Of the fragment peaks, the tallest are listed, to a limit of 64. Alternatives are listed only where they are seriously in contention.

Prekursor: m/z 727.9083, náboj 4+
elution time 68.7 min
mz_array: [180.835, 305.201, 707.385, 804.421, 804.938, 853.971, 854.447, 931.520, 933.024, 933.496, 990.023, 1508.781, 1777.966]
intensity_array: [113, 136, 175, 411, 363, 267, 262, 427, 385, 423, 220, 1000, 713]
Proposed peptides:
- KDLTNVFLISAVVGSAFYIYGRPHLK - 0.60
- something else - 0.40
Measured neutral mass: 2907.604 Da
Ions assigned:
* 853.971 = y15++
* 931.520 = b8+
* 933.024 = y17++
* 1508.781 = y13+
* 1777.966 = y16+

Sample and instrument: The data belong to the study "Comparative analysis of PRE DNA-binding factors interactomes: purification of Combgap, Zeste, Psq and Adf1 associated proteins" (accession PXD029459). Source species: Drosophila melanogaster. The digestion used trypsin. Spectra from Orbitrap Fusion Lumos.